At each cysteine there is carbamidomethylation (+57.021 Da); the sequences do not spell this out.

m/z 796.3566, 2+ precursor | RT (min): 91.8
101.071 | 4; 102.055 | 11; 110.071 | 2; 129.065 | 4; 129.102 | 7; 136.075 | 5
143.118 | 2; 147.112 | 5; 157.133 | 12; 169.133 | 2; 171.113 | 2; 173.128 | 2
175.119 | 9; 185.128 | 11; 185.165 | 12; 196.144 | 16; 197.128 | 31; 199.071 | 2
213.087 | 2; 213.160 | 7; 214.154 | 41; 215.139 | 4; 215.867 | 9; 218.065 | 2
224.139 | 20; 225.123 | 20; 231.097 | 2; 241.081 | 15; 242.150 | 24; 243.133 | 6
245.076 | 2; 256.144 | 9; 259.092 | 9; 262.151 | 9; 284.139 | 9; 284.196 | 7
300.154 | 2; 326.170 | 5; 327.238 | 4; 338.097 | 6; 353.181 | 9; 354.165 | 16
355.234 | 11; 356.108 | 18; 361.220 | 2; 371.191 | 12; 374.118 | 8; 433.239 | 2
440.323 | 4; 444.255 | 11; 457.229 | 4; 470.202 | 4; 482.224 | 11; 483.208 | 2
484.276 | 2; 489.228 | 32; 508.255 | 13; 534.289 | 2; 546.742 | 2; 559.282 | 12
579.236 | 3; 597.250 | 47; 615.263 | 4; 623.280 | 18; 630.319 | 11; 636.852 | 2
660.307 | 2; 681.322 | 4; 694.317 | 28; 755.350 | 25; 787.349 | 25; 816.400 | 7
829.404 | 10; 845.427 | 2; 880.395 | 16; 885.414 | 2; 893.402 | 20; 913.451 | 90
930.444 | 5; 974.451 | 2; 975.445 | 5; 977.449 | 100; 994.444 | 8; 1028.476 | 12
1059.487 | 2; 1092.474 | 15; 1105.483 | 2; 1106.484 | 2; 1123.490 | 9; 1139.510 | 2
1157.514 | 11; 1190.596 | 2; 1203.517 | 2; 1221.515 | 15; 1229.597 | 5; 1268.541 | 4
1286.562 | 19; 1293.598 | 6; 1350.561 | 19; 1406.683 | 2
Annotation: a1 101.07 | immonium E 102.06 | int(VA-CO) 143.12 | int(VA) 171.11 | y1 175.12 | int(DP) 213.09 | a2 214.15 | int(LQ[Deamidated]-CO) 215.14 | b2-H2O 224.14 | b2-NH3 225.12 | int(Q[Deamidated]E-CO) 231.10 | int(Q[Deamidated]E-H2O) 241.08 | b2 242.15 | int(LQ[Deamidated]) 243.13 | int(ED) 245.08 | int(PW-CO) 256.14 | int(Q[Deamidated]E) 259.09 | int(PW) 284.14 | b3-H2O 353.18 | b3-NH3 354.17 | int(Q[Deamidated]ED-H2O) 356.11 | b3 371.19 | int(Q[Deamidated]ED) 374.12 | y8-CH4SO 2+ 457.23 | b4-H2O 482.22 | b4-NH3 483.21 | y8 2+ 489.23 | y9 2+ 546.74 | b5-H2O 597.25 | b5 615.26 | y6-CH4SO 630.32 | y6 694.32 | precursor-H2O 2+ 787.35 | y7-CH4SO 816.40 | y7 880.40 | y8-CH4SO 913.45 | y8 977.45 | y9-CH4SO 1028.48 | y9 1092.47 | y10-CH4SO 1157.51 | y10-H2O 1203.52 | y10 1221.52 | y11-CH4SO 1286.56 | y11 1350.56
ID: QLQ[Deamidated]EDPWSDM[Oxidation]VAR
Confidence in the match: 99%
Other possibilities: none in contention
Mods: deamidation on Q3 and oxidation on M10; Elemental formula: C67H102N18O25S; Calculated monoisotopic mass: 1590.6984 Da; Precursor error: +0.1 ppm; Cleavages seen: 7 of 12; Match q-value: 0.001; Precursor neutral mass: 1590.699 Da; Residues the ladder does not order: Q1-L2, S8-A12

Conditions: Recorded for this sample: organism: microbial mat metagenome (Epsilon- and Gammaproteobacteria); material: filamentous microbial biofilm; setting: shallow-water marine gas vent, about 3 m depth; extract: total protein, Laemmli buffer and urea, in-gel trypsin digest; method: label-free nanoLC-MS/MS, C18, Q Exactive HF, data-dependent acquisition. The proteins underwent trypsin digestion.